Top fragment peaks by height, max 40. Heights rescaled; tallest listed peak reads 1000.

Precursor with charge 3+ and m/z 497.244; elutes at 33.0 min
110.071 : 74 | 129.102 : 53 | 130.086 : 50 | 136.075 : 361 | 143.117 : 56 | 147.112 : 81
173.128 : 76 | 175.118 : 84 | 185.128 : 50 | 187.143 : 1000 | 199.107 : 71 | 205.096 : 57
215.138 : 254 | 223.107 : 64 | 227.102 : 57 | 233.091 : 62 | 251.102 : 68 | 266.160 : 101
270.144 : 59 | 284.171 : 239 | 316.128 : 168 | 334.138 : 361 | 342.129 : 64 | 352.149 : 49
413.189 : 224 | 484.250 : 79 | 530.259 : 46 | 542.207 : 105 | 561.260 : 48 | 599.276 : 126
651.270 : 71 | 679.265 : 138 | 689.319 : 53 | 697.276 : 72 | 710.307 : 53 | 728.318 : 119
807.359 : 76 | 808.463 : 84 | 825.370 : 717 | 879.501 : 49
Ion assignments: 147.11 y1 +K; 284.17 y2 +H; 484.25 y4 +AE; 599.28 y5 +D; 728.32 y6 +E; 825.37 y7 +P; 413.19 y7²⁺; 215.14 b2 +TL; 129.10 y1-H2O; 130.09 y1-NH3; 266.16 y2-H2O; 710.31 y6-H2O; 807.36 y7-H2O; 187.14 a2; 199.11 internal PE-CO; 223.11 internal YS-CO; 227.10 internal PE; 233.09 internal YS-H2O; 251.10 internal YS; 334.14 internal YST-H2O; 342.13 internal PED; 352.15 internal YST; 542.21 internal PEDAE; 679.27 internal PEDAEH; 110.07 imm(H); 136.08 imm(Y)
Likeliest peptide: TLYSTVPEDAEHK
Assignment confidence: very high, 99%
Molecular formula: C65H100N16O24 | Monoisotopic mass: 1488.7096 Da | Bonds covered: 7 of 12 | From protein: Dedicator of cytokinesis protein 10 (DOCK10, Q96BY6) | Organism: Homo sapiens | Order not fixed by the main ion series: T1-L2, Y3-V6, A10-E11

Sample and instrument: Sample: Homo sapiens. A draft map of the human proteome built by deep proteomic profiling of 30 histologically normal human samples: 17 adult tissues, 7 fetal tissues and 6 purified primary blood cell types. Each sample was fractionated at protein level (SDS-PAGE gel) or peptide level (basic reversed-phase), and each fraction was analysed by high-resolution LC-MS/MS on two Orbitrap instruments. Sample details: clinical group: histologically normal; time: adult; material: CD8+ T cells; extract: basic reversed-phase peptide fractionation; method: basic reversed-phase fractionation, LTQ Orbitrap Elite; fraction: 20. Enzymatic digestion was performed using trypsin. Fragmentation was done with HCD.